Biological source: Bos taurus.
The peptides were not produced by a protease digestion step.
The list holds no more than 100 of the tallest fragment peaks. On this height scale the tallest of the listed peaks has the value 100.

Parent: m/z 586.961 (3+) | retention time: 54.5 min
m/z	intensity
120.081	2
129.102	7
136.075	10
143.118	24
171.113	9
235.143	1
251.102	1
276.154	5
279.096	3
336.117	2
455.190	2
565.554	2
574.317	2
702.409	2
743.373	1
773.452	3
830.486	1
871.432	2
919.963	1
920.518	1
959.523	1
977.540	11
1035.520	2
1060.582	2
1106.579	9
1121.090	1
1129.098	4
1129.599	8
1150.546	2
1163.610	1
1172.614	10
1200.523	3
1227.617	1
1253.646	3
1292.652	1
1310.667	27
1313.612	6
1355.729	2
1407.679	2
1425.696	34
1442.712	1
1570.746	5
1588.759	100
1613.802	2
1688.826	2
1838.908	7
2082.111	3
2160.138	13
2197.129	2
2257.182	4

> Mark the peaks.
y2 +KE (276.154); y5 +GQI (574.317); y6 +K (702.409); y7 +A (773.452); y8 +F (920.518); y9 +G (977.540); y10 +E (1106.579); y11 +F (1253.646); y12 +G (1310.667); y13 +D (1425.696); y14 +Y (1588.759); b2 +AV (171.113); y9-H2O (959.523); y12-H2O (1292.652); y13-H2O (1407.679); y14-H2O (1570.746); a2 (143.118); internal YD-CO (251.102); internal YD (279.096); internal YDG (336.117); Imm-F (120.081); Imm-Y (136.075)

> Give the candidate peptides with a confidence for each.
AVYDGFEGFAKGQIKE (0.99)

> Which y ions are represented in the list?
y2, y5, y6, y7, y8, y9, y10, y11, y12, y13 and y14.

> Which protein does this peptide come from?
ATP-dependent 6-phosphofructokinase (PFKP, E1BCW3), residues 564 to 579.

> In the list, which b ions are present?
b2.

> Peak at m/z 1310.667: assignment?
The peak at m/z 1310.667 comes from y12, that is, the last 12 residues (GFEGFAKGQIKE), charge 1+.